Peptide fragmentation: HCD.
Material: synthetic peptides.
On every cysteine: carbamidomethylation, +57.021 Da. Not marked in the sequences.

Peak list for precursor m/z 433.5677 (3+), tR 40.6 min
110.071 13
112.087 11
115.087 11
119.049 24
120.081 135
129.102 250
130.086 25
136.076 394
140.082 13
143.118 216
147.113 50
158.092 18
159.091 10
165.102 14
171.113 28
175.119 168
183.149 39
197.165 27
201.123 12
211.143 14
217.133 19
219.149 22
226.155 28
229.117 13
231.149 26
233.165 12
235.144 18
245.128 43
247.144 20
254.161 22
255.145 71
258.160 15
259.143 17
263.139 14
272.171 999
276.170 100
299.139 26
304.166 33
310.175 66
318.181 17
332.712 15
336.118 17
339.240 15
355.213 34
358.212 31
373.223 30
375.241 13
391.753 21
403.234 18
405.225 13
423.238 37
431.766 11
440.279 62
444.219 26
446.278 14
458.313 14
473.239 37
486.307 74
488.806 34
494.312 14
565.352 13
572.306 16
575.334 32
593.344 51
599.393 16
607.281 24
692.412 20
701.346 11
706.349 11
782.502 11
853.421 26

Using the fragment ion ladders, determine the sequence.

The precursor ion (m/z 433.5677, charge 3+) has a neutral mass of 1297.681 Da.

Start at 19.018 (water plus a proton) and follow the y series from the C-terminus:
y1 175.119: +156.101 = R
y2 272.171: +97.052 = P
y4 444.219: +172.048 = a gap that may be D + G (this step gives no order)
y5 607.281: +163.062 = Y
y6 706.349: +99.068 = V
y7 853.421: +147.072 = F
From the final y ion to the whole peptide (MH+): 445.27 = a stretch of undetermined residues

b series read N-terminus first; origin at a proton (1.007):
b2 171.113: +170.106 = a gap that may be A + V, or G + L/I (this step gives no order)
b3 318.181: +147.068 = F
b4 446.278: +128.097 = K
b5 593.344: +147.066 = F
b6 692.412: +99.068 = V

So far the sequence reads {170.106}FKFVY{172.048}PR, with masses in place of the unread parts.

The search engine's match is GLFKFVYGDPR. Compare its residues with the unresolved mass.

170.106 = GL (calculated 170.106)
172.048 = GD (calculated 172.048)
Peptide mass: 1297.682 Da (calculated).

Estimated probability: 99%
Assigned peaks: 112.087 is immonium R-NH3, 120.081 is immonium F, 136.076 is immonium Y, 143.118 is a_2, 158.092 is y_1-NH3, 171.113 is b_2, 175.119 is y_1, 219.149 is int FV-CO, 235.144 is int VY-CO, 247.144 is int FV, 254.161 is y_2-H2O, 255.145 is y_2-NH3, 263.139 is int VY, 272.171 is y_2, 276.170 is int FK, 318.181 is b_3, 336.118 is int YGD, 375.241 is int KFV, 423.238 is int FKF, 444.219 is y_4, 446.278 is b_4, 565.352 is a_5, 575.334 is b_5-H2O, 593.344 is b_5, 607.281 is y_5, 692.412 is b_6, 706.349 is y_6, 853.421 is y_7